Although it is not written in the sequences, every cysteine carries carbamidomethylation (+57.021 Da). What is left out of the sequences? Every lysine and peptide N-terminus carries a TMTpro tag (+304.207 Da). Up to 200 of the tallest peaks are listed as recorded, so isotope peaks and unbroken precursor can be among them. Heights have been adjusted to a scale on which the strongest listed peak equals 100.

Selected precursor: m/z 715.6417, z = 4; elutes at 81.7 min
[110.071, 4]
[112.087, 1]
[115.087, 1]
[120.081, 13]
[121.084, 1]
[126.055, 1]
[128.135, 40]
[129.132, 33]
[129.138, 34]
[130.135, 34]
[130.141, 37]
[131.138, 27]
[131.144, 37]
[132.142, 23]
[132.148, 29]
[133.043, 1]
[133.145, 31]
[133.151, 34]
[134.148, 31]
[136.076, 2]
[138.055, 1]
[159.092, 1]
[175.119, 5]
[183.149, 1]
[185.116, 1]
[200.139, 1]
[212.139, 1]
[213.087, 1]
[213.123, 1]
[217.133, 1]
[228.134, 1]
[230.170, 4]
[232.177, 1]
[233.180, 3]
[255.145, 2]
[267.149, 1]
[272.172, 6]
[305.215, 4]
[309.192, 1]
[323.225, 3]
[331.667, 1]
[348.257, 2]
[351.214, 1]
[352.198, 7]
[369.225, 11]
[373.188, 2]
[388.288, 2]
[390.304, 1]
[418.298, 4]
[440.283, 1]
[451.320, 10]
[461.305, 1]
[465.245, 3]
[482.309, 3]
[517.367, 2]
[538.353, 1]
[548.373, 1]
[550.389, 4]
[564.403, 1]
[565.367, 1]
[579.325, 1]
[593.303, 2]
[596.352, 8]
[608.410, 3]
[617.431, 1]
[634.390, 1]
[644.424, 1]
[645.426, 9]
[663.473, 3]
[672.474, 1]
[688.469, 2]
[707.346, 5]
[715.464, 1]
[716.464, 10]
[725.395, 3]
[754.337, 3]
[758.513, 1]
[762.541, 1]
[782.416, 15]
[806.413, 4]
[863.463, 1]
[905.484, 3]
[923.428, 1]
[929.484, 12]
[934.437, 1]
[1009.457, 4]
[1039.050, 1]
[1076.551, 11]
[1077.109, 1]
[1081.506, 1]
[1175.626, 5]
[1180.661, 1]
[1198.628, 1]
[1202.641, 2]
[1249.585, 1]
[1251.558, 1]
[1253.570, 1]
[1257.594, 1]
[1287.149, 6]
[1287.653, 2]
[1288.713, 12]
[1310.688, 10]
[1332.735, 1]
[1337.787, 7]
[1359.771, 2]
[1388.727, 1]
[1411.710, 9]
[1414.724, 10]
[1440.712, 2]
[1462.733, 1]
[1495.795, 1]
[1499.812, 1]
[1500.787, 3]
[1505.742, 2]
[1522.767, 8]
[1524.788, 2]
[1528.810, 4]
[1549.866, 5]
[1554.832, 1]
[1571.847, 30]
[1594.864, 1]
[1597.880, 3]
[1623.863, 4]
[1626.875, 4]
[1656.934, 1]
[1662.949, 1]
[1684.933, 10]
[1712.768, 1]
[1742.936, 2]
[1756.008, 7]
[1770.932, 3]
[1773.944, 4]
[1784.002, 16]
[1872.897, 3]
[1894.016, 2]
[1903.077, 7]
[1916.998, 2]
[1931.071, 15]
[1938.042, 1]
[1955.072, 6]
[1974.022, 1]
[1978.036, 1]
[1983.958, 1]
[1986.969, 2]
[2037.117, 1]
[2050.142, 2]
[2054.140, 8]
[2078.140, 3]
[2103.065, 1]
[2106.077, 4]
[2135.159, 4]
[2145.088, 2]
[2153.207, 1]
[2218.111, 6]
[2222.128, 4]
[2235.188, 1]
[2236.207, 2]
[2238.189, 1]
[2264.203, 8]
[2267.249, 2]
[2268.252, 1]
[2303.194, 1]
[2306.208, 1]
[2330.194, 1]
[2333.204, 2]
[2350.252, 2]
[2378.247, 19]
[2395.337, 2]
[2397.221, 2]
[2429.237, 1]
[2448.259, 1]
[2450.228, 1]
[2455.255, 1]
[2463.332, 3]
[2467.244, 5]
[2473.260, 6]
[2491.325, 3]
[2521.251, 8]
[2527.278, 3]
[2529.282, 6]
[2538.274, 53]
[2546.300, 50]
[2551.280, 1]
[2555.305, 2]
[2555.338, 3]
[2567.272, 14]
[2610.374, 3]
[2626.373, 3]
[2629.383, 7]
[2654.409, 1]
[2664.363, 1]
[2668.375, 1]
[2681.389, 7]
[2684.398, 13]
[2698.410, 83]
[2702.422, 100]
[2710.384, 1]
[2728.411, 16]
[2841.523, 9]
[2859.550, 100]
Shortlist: {"CQNVVKPDIVFFGENLPPR and a sodium ion in place of a proton (+21.982 Da), position not fixed by the fragments": 0.90}
Protein: NAD-dependent protein deacetylase sirtuin-2 (Sirt2, Q5RJQ4)
Measured neutral mass: 2858.538 Da
Fragment matches: 112.09 = immonium R-NH3, 120.08 = immonium F, 121.08 = immonium F M+1, 128.14 = tag reporter, 129.13 = tag reporter, 129.14 = tag reporter, 130.14 = tag reporter, 130.14 = tag reporter, 131.14 = tag reporter, 131.14 = tag reporter, 132.14 = tag reporter, 132.15 = tag reporter, 133.04 = immonium C(cam), 133.15 = tag reporter, 133.15 = tag reporter, 134.15 = tag reporter, 175.12 = y1, 185.12 = y3++, 255.15 = y2-NH3, 272.17 = y2, 305.22 = whole tag, 351.21 = y3-H2O, 352.20 = y3-NH3, 369.23 = y3, 465.25 = b1, 482.31 = y4, 579.33 = y5-NH3, 593.30 = b2, 596.35 = y5, 707.35 = b3, 725.40 = y6, 782.42 = y7, 806.41 = b4, 905.48 = b5, 929.48 = y8, 1076.55 = y9, 1077.11 = y16++, 1175.63 = y10, 1288.71 = y11, 1337.79 = b6, 1505.74 = y13-NH3, 1522.77 = y13, 1554.83 = b8-NH3, 1571.85 = b8, 1656.93 = a9, 1684.93 = b9, 1756.01 = a10, 1784.00 = b10, 1903.08 = a11, 1931.07 = b11, 1938.04 = y14-NH3, 1955.07 = y14, 2037.12 = y15-NH3, 2050.14 = a12, 2054.14 = y15, 2078.14 = b12, 2135.16 = b13, 2153.21 = y16, 2236.21 = a14, 2264.20 = b14, 2267.25 = y17, 2268.25 = y17 M+1, 2350.25 = a15, 2378.25 = b15, 2463.33 = a16, 2491.33 = b16, 2859.55 = precursor

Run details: organism=Rattus norvegicus. Recorded for this sample: material: hippocampus; time: aged (70 weeks old at start); tmt mix: ethanol gavage and water gavage rats; fraction: 10. Proteins were subjected to digestion with trypsin. Note that the instrument was Q Exactive HF.